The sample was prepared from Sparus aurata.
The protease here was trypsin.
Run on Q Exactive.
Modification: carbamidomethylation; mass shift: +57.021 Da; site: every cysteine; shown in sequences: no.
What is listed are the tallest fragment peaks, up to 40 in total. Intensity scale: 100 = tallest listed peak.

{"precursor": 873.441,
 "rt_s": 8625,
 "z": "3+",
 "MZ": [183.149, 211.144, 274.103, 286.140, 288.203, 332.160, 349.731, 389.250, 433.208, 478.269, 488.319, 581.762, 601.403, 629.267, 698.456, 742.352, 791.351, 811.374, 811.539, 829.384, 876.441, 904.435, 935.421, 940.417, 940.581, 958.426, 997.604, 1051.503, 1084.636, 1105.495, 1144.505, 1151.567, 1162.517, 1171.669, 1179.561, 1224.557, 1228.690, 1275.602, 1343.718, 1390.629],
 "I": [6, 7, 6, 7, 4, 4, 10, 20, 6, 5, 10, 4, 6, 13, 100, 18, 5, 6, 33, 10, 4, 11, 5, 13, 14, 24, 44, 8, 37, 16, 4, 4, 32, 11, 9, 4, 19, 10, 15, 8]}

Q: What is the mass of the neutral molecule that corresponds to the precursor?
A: The calculation (m/z − 1.00728) × 3 returns 2617.301 Da.

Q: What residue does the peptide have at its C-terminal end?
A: Arginine, written R.

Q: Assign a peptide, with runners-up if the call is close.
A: {"AAFSHDLSEFGLDGSSGELPLVTIR": "99%"}

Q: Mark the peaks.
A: y2 +IR (288.20); y3 +T (389.25); y4 +V (488.32); y5 +L (601.40); y6 +P (698.46); y6 2+ (349.73); y7 +L (811.54); y8 +E (940.58); y9 +G (997.60); y10 +S (1084.64); y11 +S (1171.67); y12 +G (1228.69); y13 +D (1343.72); b6 (629.27); b7 +L (742.35); b8 +S (829.38); b9 +E (958.43); b10 +F (1105.50); b11 +G (1162.52); b11 2+ (581.76); b12 +L (1275.60); b13 +D (1390.63); b9-H2O (940.42); b11-H2O (1144.51); int. LP-CO (183.15); int. LP (211.14); int. SGE (274.10); int. GLD (286.14); int. FGLD (433.21)
Probably mixed in: FRCPETLFQPSFIGMESAGIHETTYNSIMK/4 at m/z 873.67, with y4 (478.27); b6 (791.35); b7 (904.44); b8 (1051.50); b9 (1179.56)